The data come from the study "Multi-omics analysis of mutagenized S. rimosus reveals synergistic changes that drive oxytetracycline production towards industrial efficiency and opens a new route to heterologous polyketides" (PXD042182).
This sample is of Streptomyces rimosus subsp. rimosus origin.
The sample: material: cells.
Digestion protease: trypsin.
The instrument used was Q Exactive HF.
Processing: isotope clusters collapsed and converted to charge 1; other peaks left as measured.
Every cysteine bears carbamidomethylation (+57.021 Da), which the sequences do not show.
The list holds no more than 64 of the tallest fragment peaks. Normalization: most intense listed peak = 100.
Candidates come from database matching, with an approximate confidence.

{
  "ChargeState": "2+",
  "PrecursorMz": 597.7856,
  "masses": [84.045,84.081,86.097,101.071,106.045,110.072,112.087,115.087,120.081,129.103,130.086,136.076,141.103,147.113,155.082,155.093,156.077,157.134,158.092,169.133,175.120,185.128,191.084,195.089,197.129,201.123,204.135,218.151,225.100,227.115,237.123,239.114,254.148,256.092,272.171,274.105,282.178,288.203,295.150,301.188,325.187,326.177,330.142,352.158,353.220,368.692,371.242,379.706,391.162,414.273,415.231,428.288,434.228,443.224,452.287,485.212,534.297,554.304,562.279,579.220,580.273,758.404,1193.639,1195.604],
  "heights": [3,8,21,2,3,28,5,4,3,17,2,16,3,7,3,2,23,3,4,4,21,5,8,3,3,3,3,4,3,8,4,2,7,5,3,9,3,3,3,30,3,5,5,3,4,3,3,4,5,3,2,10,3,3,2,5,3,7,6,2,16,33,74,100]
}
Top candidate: GDTYPVQSAEK, very likely
Mods: none
Elemental formula: C51H79N13O20
Error: +0.2 ppm
Explained intensity: 20%
Neutral mass: 1193.557 Da
Marked peaks:
147.113,y1
434.228,y4
562.279,y5
758.404,y7
379.706,y7++
274.105,b3
129.103,y1-H2O
130.086,y1-NH3
256.092,b3-H2O
84.045,immonium E-H2O
84.081,immonium K-NH3
101.071,immonium Q
136.076,immonium Y